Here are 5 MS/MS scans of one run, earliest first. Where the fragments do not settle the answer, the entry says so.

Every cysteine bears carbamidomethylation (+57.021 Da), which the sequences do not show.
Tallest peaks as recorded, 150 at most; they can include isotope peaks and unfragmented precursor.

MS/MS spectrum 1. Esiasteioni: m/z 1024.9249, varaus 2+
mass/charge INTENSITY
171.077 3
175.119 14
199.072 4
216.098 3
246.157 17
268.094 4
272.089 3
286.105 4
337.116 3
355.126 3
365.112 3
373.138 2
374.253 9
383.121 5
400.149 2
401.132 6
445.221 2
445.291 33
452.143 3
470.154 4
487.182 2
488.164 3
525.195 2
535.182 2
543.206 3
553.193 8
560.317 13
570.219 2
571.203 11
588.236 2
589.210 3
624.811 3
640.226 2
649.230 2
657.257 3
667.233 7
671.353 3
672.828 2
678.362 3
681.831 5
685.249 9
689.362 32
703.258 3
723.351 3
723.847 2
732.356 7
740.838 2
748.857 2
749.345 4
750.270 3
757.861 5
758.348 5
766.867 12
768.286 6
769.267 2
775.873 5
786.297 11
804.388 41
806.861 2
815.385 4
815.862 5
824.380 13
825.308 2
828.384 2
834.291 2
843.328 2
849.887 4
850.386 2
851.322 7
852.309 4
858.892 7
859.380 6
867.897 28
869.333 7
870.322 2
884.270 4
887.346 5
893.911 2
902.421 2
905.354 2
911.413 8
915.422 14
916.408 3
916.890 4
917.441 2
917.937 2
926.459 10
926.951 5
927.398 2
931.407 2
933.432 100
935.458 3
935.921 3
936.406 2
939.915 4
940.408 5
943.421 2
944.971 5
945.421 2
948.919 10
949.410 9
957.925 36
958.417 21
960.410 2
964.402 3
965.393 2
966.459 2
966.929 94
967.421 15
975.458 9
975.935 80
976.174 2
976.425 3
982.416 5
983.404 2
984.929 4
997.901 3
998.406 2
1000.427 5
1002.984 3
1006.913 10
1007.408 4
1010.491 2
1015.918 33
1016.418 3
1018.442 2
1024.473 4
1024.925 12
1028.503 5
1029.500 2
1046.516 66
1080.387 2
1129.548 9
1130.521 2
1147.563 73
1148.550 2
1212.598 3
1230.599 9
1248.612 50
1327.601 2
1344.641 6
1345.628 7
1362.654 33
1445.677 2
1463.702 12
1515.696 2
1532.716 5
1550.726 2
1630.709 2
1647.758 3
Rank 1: ESSDS[Phospho]TNTTIEDEDAKAR (confidence 98%)
Precursor mass error: +6.5 ppm; Share of listed intensity explained: 61%
Matched peaks:
175.119 → y1
199.072 → b2-H2O
216.098 → int. TN
246.157 → y2
286.105 → b3-H2O
374.253 → y3
401.132 → b4-H2O
445.291 → y4
488.164 → b5-H3PO4
560.317 → y5
589.210 → b6-H3PO4
624.811 → y11++
671.353 → y6-H2O
672.828 → y12-H2O++
681.831 → y12++
689.362 → y6
703.258 → b7-H3PO4
723.351 → y13-H2O++
723.847 → y13-H2O++ isotope
732.356 → y13++
766.867 → y14-H3PO4++
804.388 → y7
815.862 → y14++
824.380 → y15-H3PO4++
867.897 → y16-H3PO4++
884.270 → b8-H2O
905.354 → b9-H3PO4
911.413 → y17-H3PO4++
915.422 → y8-H2O
916.408 → y8-NH3
916.890 → y16++
933.432 → y8
960.410 → y17++
975.935 → precursor-H3PO4++
1015.918 → precursor-H2O++
1016.418 → precursor-H2O++ isotope
1018.442 → b10-H3PO4
1024.925 → precursor++
1028.503 → y9-H2O
1029.500 → y9-H2O isotope
1046.516 → y9
1129.548 → y10-H2O
1147.563 → y10
1230.599 → y11-H2O
1248.612 → y11
1344.641 → y12-H2O
1345.628 → y12-NH3
1362.654 → y12
1463.702 → y13
1532.716 → y14-H3PO4
1630.709 → y14
1647.758 → y15-H3PO4

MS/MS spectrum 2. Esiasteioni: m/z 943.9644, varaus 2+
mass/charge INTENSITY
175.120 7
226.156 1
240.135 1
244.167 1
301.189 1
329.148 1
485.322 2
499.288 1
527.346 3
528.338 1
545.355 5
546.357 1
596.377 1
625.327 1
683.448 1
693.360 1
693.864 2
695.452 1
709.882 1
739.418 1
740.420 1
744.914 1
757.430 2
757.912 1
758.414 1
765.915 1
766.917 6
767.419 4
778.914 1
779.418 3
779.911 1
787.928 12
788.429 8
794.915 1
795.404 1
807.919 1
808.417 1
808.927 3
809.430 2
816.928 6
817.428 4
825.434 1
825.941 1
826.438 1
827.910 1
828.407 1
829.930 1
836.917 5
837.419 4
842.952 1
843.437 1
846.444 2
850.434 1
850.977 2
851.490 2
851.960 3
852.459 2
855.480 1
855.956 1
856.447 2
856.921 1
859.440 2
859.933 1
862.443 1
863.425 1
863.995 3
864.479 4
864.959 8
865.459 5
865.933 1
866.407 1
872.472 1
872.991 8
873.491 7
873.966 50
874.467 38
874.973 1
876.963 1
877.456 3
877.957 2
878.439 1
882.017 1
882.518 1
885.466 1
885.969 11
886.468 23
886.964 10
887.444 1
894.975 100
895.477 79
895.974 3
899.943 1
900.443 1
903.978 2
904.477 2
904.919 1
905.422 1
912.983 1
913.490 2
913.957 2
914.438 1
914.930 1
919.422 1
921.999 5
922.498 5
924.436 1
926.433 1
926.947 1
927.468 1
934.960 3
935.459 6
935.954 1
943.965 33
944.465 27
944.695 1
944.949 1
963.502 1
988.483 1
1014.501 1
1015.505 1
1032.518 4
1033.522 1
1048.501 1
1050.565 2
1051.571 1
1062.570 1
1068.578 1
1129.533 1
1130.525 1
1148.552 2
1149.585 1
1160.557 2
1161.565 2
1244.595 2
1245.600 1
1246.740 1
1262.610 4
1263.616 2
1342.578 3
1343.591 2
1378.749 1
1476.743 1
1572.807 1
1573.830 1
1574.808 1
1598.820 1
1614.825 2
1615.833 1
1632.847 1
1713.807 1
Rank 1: VDNLTYRTS[Phospho]PDTLRR (confidence 80%); else VDNLTYRT[Phospho]SPDTLRR (confidence 10%)
Same sequence; the site is what is uncertain.
Matched peaks (top candidate):
175.120 → y1
329.148 → b3
527.346 → y4-H2O
545.355 → y4
546.357 → y4 isotope
739.418 → y6-H2O
740.420 → y6-H2O isotope
757.430 → y6
787.928 → y13-H3PO4++
788.429 → y13-H3PO4++ isotope
807.919 → b14-H3PO4++
808.417 → b14-H3PO4++ isotope
827.910 → y13-H2O++
828.407 → y13-NH3++
836.917 → y13++
837.419 → y13++ isotope
856.921 → b14++
862.443 → b7
894.975 → precursor-H3PO4++
895.477 → precursor-H3PO4++ isotope
895.974 → precursor-H3PO4++ 2nd isotope
924.436 → y7
934.960 → precursor-H2O++
935.459 → precursor-NH3++
935.954 → precursor-NH3++ isotope
943.965 → precursor++
944.465 → precursor++ isotope
963.502 → b8
1032.518 → b9-H3PO4
1033.522 → b9-H3PO4 isotope
1244.595 → b11-H3PO4
1245.600 → b11-H3PO4 isotope
1342.578 → b11
1343.591 → b11 isotope
1614.825 → b14-H3PO4
1615.833 → b14-H3PO4 isotope

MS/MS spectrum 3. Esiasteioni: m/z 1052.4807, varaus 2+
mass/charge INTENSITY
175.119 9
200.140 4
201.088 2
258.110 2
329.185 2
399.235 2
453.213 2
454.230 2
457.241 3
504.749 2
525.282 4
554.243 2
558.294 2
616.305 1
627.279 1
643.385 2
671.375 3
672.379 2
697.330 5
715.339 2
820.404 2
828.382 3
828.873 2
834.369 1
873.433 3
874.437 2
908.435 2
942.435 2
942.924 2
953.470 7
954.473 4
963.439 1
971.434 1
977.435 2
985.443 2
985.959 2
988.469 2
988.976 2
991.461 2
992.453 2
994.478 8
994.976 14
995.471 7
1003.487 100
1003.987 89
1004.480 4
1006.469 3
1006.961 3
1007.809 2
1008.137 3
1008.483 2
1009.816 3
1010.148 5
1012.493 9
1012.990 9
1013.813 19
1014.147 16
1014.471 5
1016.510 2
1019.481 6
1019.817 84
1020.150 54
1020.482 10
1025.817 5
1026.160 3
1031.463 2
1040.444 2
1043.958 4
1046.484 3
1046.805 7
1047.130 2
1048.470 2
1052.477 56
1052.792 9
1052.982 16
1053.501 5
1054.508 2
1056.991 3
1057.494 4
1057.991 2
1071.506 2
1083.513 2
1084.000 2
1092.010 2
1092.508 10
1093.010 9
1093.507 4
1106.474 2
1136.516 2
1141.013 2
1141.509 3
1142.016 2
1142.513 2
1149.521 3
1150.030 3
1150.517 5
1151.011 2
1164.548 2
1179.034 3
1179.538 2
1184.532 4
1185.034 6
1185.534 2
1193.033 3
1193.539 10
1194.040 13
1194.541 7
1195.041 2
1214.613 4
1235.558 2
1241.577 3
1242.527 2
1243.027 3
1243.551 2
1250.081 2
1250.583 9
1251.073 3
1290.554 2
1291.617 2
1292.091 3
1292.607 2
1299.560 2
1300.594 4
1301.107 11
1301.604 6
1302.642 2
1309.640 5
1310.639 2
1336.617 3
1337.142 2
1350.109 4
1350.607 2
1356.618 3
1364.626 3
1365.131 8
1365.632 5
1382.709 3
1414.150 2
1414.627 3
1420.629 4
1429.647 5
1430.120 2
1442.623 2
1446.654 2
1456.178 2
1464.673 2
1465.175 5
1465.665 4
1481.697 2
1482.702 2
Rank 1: RIEGS[Phospho]GDQIDTYELSGGAR (confidence 90%)
Precursor mass error: +9.4 ppm; Share of listed intensity explained: 33%
Matched peaks:
175.119 → y1
399.235 → b3
525.282 → b5-H3PO4
697.330 → b7-H3PO4
953.470 → y9
954.473 → y9 isotope
1003.487 → precursor-H3PO4++
1003.987 → precursor-H3PO4++ isotope
1043.958 → precursor-NH3++
1052.477 → precursor++
1052.982 → precursor++ isotope
1164.548 → y11-NH3
1309.640 → y12
1310.639 → y12 isotope
1446.654 → b13-H3PO4
1464.673 → y14-NH3
1481.697 → y14
1482.702 → y14 isotope

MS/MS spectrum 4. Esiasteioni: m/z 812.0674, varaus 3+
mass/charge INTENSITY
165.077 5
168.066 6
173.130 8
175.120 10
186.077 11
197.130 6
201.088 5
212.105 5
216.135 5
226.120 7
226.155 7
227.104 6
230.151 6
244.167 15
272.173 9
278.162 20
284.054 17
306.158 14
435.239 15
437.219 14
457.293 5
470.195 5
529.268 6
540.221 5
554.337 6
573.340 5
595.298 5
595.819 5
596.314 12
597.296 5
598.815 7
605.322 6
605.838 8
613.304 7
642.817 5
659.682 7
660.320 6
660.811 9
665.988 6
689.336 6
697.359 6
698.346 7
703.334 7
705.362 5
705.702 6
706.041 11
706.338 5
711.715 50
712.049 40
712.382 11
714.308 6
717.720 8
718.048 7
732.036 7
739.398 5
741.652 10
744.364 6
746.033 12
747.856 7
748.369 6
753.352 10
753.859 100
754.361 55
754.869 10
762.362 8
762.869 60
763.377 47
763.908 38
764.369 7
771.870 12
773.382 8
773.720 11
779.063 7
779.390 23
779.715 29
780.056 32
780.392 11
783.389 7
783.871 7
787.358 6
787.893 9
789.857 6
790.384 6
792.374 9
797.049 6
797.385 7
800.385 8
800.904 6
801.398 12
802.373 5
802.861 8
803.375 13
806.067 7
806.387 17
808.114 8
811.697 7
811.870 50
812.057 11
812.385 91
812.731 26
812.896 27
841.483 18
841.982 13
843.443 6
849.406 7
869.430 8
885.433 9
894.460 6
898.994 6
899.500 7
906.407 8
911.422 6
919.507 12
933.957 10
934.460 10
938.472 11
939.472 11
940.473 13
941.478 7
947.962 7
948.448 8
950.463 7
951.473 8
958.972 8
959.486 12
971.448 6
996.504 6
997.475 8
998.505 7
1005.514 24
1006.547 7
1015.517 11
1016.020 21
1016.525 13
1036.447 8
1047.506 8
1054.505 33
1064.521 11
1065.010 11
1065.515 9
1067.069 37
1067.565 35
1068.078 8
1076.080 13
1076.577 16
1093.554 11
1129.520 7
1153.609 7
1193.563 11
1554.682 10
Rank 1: no confident match

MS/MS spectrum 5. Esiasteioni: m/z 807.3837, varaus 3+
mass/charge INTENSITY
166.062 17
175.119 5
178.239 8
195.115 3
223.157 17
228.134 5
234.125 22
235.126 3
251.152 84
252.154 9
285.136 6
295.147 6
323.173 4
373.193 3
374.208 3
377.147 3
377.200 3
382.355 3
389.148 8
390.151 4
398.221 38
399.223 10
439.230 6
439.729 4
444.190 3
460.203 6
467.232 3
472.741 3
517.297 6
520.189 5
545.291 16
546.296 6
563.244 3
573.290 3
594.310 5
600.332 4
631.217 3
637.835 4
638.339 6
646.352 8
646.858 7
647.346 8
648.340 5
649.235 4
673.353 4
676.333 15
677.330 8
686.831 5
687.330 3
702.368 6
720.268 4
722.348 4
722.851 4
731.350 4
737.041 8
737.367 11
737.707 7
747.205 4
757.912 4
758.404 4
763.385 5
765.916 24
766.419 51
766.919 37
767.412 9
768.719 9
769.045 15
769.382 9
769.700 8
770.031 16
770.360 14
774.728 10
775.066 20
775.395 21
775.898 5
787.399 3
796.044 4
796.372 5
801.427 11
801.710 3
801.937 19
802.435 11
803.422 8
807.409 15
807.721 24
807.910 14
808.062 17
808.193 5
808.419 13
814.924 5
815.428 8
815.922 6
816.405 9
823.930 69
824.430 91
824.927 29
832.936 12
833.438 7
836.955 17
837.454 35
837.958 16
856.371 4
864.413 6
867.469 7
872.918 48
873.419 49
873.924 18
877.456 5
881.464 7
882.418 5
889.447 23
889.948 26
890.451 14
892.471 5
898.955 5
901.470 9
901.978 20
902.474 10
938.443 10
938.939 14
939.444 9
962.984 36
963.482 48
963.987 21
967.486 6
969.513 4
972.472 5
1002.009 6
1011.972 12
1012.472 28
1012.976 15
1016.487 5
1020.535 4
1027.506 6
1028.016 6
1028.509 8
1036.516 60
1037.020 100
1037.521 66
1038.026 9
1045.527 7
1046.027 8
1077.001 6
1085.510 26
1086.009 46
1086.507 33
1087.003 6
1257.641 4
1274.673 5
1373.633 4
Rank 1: LHFFMPGFAPLTSRGS[Phospho]QQYR (confidence 65%); else LHFFMPGFAPLTS[Phospho]RGSQQYR (confidence 20%)
Same sequence; the site is what is uncertain.
Matched peaks (top candidate):
175.119 → y1
223.157 → a2
251.152 → b2
252.154 → b2 isotope
398.221 → b3
399.223 → b3 isotope
517.297 → a4
545.291 → b4
546.296 → b4 isotope
563.244 → int. HFFM
573.290 → b10++
594.310 → y4
637.835 → y11-H3PO4++
638.339 → y11-H3PO4++ isotope
648.340 → a5
673.353 → y12-H3PO4++
676.333 → b5
686.831 → y11++
687.330 → y11++ isotope
722.348 → y12++
722.851 → y12++ isotope
769.700 → y19+++
770.031 → y19+++ isotope
770.360 → y19+++ 2nd isotope
774.728 → precursor-H3PO4+++
775.066 → precursor-H3PO4+++ isotope
775.395 → precursor-H3PO4+++ 2nd isotope
801.710 → precursor-NH3+++
823.930 → y15-H3PO4++
824.430 → y15-H3PO4++ isotope
824.927 → y15-H3PO4++ 2nd isotope
864.413 → y15-NH3++
872.918 → y15++
873.419 → y15++ isotope
873.924 → y15++ 2nd isotope
889.447 → y16-H3PO4++
889.948 → y16-H3PO4++ isotope
890.451 → y16-H3PO4++ 2nd isotope
938.443 → y16++
938.939 → y16++ isotope
939.444 → y16++ 2nd isotope
962.984 → y17-H3PO4++
963.482 → y8-H3PO4
1011.972 → y17++
1012.472 → y17++ isotope
1012.976 → y17++ 2nd isotope
1036.516 → y18-H3PO4++
1037.020 → y18-H3PO4++ isotope
1037.521 → y18-H3PO4++ 2nd isotope
1038.026 → y18-H3PO4++ 3rd isotope
1077.001 → y18-NH3++
1085.510 → y18++
1086.009 → y18++ isotope
1086.507 → y18++ 2nd isotope
1087.003 → y18++ 3rd isotope
1274.673 → y11-H3PO4

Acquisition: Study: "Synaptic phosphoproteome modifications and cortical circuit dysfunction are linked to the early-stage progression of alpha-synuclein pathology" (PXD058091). In terms of species, the sample is from Mus musculus. Sample details: strain: C57; material: sensorimotor cortex homogenate; treatment: alpha-synuclein preformed fibrils; time: 3 months post-injection; extract: phosphopeptide enrichment (PolyMAC). Digestion protease: trypsin. Note that the data were acquired on Orbitrap Fusion Lumos with HCD fragmentation.